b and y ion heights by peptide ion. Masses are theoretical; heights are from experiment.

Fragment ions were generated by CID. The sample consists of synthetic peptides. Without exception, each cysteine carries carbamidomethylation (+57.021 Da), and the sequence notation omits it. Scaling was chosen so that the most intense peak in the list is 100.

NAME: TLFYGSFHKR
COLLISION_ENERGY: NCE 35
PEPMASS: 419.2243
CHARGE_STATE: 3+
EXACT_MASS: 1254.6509
#MZ,rel. int. (%),ion
152.11,1,y2 2+
175.12,1,y1
215.14,8,b2
294.17,1,y4 2+
303.21,1,y2
337.69,1,y5 2+
362.21,1,b3
366.20,1,y6 2+
440.27,1,y3
447.73,6,y7 2+
521.27,100,y8 2+
525.27,1,b4
541.28,1,b9 2+
577.81,3,y9 2+
582.29,1,b5
587.34,1,y4
669.32,1,b6
674.37,1,y5
731.39,1,y6
816.39,1,b7
894.46,1,y7
953.45,1,b8

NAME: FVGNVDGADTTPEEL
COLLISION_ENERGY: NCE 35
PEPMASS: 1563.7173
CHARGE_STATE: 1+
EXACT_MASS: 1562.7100
#MZ,rel. int. (%),ion
487.24,11,y4
517.28,4,b5
588.29,3,y5
632.30,3,b6
689.33,3,b7
689.34,3,y6
760.36,8,b8
804.36,3,y7
875.39,23,b9
875.40,23,y8
932.42,15,y9
976.44,13,b10
1047.45,10,y10
1077.48,100,b11
1146.52,6,y11
1174.54,1,b12
1260.56,2,y12
1303.58,12,b13
1317.58,25,y13
1416.65,2,y14
1432.62,34,b14

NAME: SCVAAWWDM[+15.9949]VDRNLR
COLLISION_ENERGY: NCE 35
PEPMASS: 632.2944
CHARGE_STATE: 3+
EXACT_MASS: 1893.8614
#MZ,rel. int. (%),ion
248.07,7,b2
288.20,1,y2
337.19,1,y5 2+
347.14,5,b3
386.72,1,y6 2+
402.25,1,y3
418.18,3,b4
460.24,2,y7 2+
489.21,2,b5
517.76,2,y8 2+
558.35,1,y4
610.80,28,y9 2+
673.37,1,y5
675.29,2,b6
739.35,20,y11 2+
747.32,2,b12 2+
772.44,1,y6
774.87,51,y12 2+
804.34,1,b13 2+
824.41,100,y13 2+
860.88,1,b14 2+
861.37,2,b7
904.42,2,y14 2+
919.48,1,y7
976.40,1,b8
1034.50,1,y8
1222.50,1,b10
1337.53,1,b11

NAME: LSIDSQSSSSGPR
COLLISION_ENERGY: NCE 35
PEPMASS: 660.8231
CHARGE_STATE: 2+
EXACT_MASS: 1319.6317
#MZ,rel. int. (%),ion
201.12,5,b2
272.17,9,y2
314.21,1,b3
329.19,32,y3
339.16,1,y7 2+
403.19,3,y8 2+
416.23,30,y4
429.23,27,b4
446.71,4,y9 2+
503.26,34,y5
504.22,9,y10 2+
516.27,7,b5
560.77,60,y11 2+
590.29,48,y6
604.28,16,y12 2+
644.33,26,b6
677.32,100,y7
731.36,10,b7
805.38,38,y8
818.39,5,b8
892.41,64,y9
905.42,4,b9
992.45,6,b10
1007.44,75,y10
1049.47,4,b11
1120.52,13,y11
1146.53,1,b12
1207.55,4,y12

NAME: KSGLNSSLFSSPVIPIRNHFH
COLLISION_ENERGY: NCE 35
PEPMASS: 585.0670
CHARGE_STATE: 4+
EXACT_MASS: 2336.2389
#MZ,rel. int. (%),ion
185.42,1,y4 3+
193.62,1,b4 2+
216.13,1,b2
237.45,1,y5 3+
250.65,1,b5 2+
273.16,1,b3
275.15,1,y6 3+
294.16,1,b6 2+
303.15,1,y2
307.50,1,y7 3+
337.68,2,b7 2+
345.19,1,y8 3+
378.22,1,y9 3+
386.24,4,b4
394.22,1,b8 2+
410.57,35,y10 3+
412.22,1,y6 2+
440.20,14,y3
460.75,2,y7 2+
467.75,18,b9 2+
468.59,13,y12 3+
500.28,2,b5
554.79,16,b11 2+
555.31,21,y14 3+
584.32,1,y15 3+
587.31,1,b6
595.34,1,b17 3+
603.31,1,b12 2+
613.33,1,y16 3+
615.35,100,y10 2+
633.35,1,b18 3+
651.34,1,y17 3+
658.86,47,y11 2+
674.35,13,b7
679.04,1,b19 3+
702.38,85,y12 2+
709.39,1,b14 2+
710.35,1,y5
728.06,2,b20 3+
737.06,3,y20 3+
757.91,33,b15 2+
775.91,64,y13 2+
787.43,27,b8
814.46,3,b16 2+
823.43,6,y6
832.46,8,y14 2+
892.51,1,b17 2+
919.49,1,y16 2+
920.48,1,y7
934.50,7,b9
949.53,1,b18 2+
976.51,1,y17 2+
1018.06,1,b19 2+
1021.53,2,b10
1033.57,1,y8
1061.56,1,y19 2+
1091.59,1,b20 2+
1108.56,3,b11
1229.69,1,y10

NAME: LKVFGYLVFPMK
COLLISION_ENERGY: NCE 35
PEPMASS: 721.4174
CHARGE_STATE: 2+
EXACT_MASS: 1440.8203
#MZ,rel. int. (%),ion
242.19,18,b2
278.15,2,y2
341.25,17,b3
367.72,1,y6 2+
375.21,30,y3
411.25,1,b7 2+
488.32,12,b4
522.27,41,y4
534.32,1,b9 2+
545.34,5,b5
551.29,1,y9 2+
582.84,1,b10 2+
600.83,1,y10 2+
621.34,13,y5
648.36,2,b11 2+
664.88,33,y11 2+
708.41,13,b6
734.43,14,y6
821.49,10,b7
897.49,16,y7
920.56,35,b8
954.51,49,y8
1067.63,33,b9
1101.58,85,y9
1164.68,2,b10
1200.65,100,y10
1295.72,7,b11
1328.74,1,y11

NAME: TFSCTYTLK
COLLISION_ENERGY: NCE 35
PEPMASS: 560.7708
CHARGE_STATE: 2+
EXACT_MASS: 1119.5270
#MZ,rel. int. (%),ion
249.12,21,b2
260.20,1,y2
313.18,1,y5 2+
336.16,2,b3
361.24,3,y3
436.71,4,y7 2+
496.19,1,b4
510.25,4,y8 2+
524.31,3,y4
597.23,1,b5
625.36,4,y5
760.30,1,b6
785.39,8,y6
861.34,1,b7
872.42,100,y7
974.43,1,b8
1019.49,1,y8

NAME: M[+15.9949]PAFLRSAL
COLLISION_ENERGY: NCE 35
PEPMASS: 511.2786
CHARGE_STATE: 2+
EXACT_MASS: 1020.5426
#MZ,rel. int. (%),ion
203.14,2,y2
245.10,20,b2
280.18,2,y5 2+
290.17,1,y3
316.13,14,b3
353.72,8,y6 2+
366.70,3,b6 2+
389.23,22,y7 2+
410.21,4,b7 2+
445.73,100,b8 2+
446.27,100,y4
463.20,12,b4
559.36,21,y5
576.29,4,b5
706.42,42,y6
732.39,2,b6
777.46,33,y7
819.42,2,b7
874.51,7,y8
890.46,13,b8

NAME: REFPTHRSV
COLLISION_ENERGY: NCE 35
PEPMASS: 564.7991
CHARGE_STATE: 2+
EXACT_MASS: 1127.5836
#MZ,rel. int. (%),ion
205.12,1,y2
249.64,1,y4 2+
286.15,32,b2
316.16,1,b5 2+
348.69,6,y6 2+
361.22,10,y3
384.69,15,b6 2+
422.23,9,y7 2+
433.22,37,b3
462.74,100,b7 2+
486.75,10,y8 2+
498.28,84,y4
530.27,4,b4
599.33,4,y5
631.32,36,b5
696.38,57,y6
768.38,28,b6
843.45,63,y7
924.48,1,b7
972.49,34,y8

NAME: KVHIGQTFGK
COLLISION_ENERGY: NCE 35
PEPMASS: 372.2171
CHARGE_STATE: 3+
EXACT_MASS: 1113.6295
#MZ,rel. int. (%),ion
147.11,14,y1
176.10,4,y3 2+
183.12,6,b3 2+
204.13,20,y2
226.63,16,y4 2+
228.17,7,b2
239.66,7,b4 2+
268.17,27,b5 2+
290.66,12,y5 2+
319.17,6,y6 2+
332.20,18,b6 2+
351.20,64,y3
365.23,98,b3
375.71,23,y7 2+
382.72,4,b7 2+
452.25,100,y4
456.26,12,b8 2+
478.31,11,b4
484.77,20,b9 2+
493.77,82,y9 2+
535.34,9,b5
580.31,47,y5
637.33,88,y6
663.39,3,b6
750.41,10,y7
764.44,1,b7
887.47,1,y8

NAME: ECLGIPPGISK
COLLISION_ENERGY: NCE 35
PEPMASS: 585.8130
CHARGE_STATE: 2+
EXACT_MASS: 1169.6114
#MZ,rel. int. (%),ion
234.14,1,y2
251.16,1,y5 2+
290.08,2,b2
347.23,1,y3
356.22,1,y7 2+
384.73,1,y8 2+
403.16,2,b3
404.25,1,y4
441.28,1,y9 2+
460.19,2,b4
501.30,1,y5
521.29,1,y10 2+
573.27,26,b5
598.36,100,y6
670.32,1,b6
711.44,2,y7
767.38,1,b7
768.46,9,y8
824.40,1,b8
881.55,5,y9
937.48,3,b9
1024.51,1,b10
1041.58,1,y10

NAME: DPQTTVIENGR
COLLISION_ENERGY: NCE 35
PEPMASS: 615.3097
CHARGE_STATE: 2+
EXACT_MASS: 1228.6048
#MZ,rel. int. (%),ion
175.12,1,y1
213.09,2,b2
232.14,3,y2
341.15,5,b3
344.19,1,y6 2+
346.18,15,y3
442.19,22,b4
475.23,45,y4
509.27,13,y9 2+
543.24,13,b5
557.80,27,y10 2+
588.31,100,y5
642.31,23,b6
687.38,51,y6
755.39,25,b7
788.43,58,y7
884.44,11,b8
889.47,41,y8
998.48,3,b9
1017.53,7,y9
1055.50,1,b10

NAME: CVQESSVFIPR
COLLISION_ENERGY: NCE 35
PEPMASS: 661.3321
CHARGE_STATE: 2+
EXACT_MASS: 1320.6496
#MZ,rel. int. (%),ion
260.11,14,b2
272.17,100,y2
316.20,1,y5 2+
385.26,58,y3
388.16,16,b3
403.23,1,y7 2+
467.75,1,y8 2+
517.21,17,b4
531.78,6,y9 2+
532.32,58,y4
581.32,3,y10 2+
604.24,16,b5
631.39,20,y5
691.27,4,b6
718.42,28,y6
790.34,13,b7
805.46,36,y7
934.50,36,y8
937.41,37,b8
1050.49,74,b9
1062.56,64,y9
1147.55,3,b10
1161.63,1,y10

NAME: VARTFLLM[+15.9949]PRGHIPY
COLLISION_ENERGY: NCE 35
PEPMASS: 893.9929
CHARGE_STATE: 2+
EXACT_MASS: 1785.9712
#MZ,rel. int. (%),ion
279.13,13,y2
327.21,6,b3
392.22,2,y3
401.25,1,b7 2+
428.26,7,b4
474.77,1,b8 2+
493.75,1,y8 2+
523.30,3,b9 2+
529.28,3,y4
550.29,1,y9 2+
575.33,4,b5
586.30,5,y5
601.35,6,b10 2+
606.83,3,y10 2+
680.37,7,y11 2+
688.41,17,b6
698.39,12,b12 2+
742.40,3,y6
754.93,44,b13 2+
801.50,11,b7
803.46,100,b14 2+
839.45,41,y7
844.46,13,y14 2+
948.53,11,b8
986.49,6,y8
1045.59,2,b9
1099.57,9,y9
1201.69,5,b10
1212.66,4,y10
1258.71,1,b11
1359.72,3,y11
1460.77,10,y12
1508.85,2,b13